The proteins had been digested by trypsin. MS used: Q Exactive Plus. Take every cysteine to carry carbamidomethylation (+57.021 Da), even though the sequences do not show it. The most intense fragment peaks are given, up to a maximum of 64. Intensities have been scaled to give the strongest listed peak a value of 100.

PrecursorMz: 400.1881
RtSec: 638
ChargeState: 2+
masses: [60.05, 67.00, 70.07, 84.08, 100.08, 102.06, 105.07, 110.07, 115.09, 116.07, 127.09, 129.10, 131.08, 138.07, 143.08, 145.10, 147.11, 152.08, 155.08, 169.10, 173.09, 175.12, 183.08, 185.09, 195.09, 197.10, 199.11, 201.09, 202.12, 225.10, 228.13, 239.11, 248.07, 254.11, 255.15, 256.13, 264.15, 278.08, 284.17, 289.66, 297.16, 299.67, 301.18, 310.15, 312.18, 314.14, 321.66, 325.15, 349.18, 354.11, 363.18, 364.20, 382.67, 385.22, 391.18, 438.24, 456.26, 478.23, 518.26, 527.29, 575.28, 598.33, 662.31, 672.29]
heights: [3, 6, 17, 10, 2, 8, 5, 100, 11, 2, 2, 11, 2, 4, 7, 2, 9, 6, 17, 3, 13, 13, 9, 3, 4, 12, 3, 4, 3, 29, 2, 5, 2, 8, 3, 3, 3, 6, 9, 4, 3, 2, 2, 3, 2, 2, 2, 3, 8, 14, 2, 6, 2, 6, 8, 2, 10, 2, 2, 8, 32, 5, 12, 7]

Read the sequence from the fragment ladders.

The precursor ion (m/z 400.1881, charge 2+) has a neutral mass of 798.362 Da.

Reading the y ions from the C-terminus, with water plus a proton (19.018) as the start:
y1 175.12: +156.10 = R
y3 349.18: +174.06 = maybe S + S
y4 478.23: +129.05 = E
y5 575.28: +97.05 = P
y6 662.31: +87.03 = S
Intact peptide (MH+) less the final y ion: 137.06 = H

The steps fix HSPE<gap 174.06>R, where a mass stands for residues that they leave open.

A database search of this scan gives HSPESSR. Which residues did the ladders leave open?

174.06 Da is SS, whose residues add up to 174.064.
The whole peptide comes to 798.362 Da, against 798.362 measured.

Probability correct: 99%
Peak assignments:
175.12 y1
349.18 y3
478.23 y4
575.28 y5
662.31 y6
225.10 b2
197.10 a2
391.18 p-H2O^2
185.09 SP internal
60.05 imm S
70.07 imm P
102.06 imm E
110.07 imm H